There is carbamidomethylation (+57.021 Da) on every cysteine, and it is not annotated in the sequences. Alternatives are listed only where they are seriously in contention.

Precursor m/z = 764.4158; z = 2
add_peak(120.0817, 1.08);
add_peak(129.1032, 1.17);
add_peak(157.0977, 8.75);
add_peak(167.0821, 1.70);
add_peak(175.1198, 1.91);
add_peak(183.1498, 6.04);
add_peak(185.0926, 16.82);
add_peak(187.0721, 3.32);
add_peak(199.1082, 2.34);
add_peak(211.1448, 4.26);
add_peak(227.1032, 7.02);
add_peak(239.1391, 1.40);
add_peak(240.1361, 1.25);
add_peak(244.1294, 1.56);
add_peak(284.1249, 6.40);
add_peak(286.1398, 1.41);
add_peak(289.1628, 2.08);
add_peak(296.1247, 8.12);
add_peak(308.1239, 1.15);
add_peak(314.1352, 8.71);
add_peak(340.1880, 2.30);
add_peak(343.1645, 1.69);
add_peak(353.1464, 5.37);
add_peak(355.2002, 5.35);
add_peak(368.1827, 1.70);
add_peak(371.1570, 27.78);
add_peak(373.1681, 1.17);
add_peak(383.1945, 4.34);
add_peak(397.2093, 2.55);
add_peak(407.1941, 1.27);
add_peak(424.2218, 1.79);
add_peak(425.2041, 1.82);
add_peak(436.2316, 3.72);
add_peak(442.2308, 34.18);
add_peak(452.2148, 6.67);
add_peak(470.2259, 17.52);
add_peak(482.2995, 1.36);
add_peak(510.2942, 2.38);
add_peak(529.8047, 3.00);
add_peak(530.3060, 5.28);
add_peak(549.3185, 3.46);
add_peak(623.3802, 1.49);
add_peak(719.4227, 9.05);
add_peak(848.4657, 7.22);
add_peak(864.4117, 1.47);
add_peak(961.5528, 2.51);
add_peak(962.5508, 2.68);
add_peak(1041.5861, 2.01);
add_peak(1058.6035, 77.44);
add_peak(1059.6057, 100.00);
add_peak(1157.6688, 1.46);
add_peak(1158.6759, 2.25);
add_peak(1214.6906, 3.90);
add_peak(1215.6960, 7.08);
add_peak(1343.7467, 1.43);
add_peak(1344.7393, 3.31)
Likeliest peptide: SPEGVPIEGIIFGGR (confidence 99%)
Mods: none; Matched intensity: 90%; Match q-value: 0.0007; Source protein: Phosphoenolpyruvate carboxykinase, cytosolic [GTP] (PCK1, P35558); Location: 422-436; Taxon: Homo sapiens; Observed mass: 1526.817 Da; Order not fixed by the main ion series: S1-P2, G9-I10
Peak annotations: [(120.0817, "imm F"), (157.0977, "a2"), (167.0821, "b2-H2O"), (175.1198, "y1"), (183.1498, "PI-CO internal"), (185.0926, "b2"), (187.0721, "EG internal"), (199.1082, "PE-CO internal"), (211.1448, "PI internal"), (227.1032, "PE internal"), (284.1249, "PEG internal"), (286.1398, "a3"), (289.1628, "y3"), (296.1247, "b3-H2O"), (314.1352, "b3"), (340.1880, "PIE internal"), (343.1645, "a4"), (353.1464, "b4-H2O"), (371.1570, "b4"), (383.1945, "PEGV internal"), (397.2093, "PIEG internal"), (436.2316, "y4"), (442.2308, "a5"), (452.2148, "b5-H2O"), (470.2259, "b5"), (510.2942, "PIEGI internal"), (529.8047, "y10 2+"), (549.3185, "y5"), (623.3802, "PIEGII internal"), (719.4227, "y7"), (848.4657, "y8"), (961.5528, "y9"), (962.5508, "y9 M+1"), (1058.6035, "y10"), (1059.6057, "y10 M+1"), (1157.6688, "y11"), (1214.6906, "y12"), (1343.7467, "y13")]

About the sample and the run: Sample source (organism): Homo sapiens. The proteins were cleaved with trypsin. For these measurements the instrument was Q Exactive and fragmentation was done by HCD.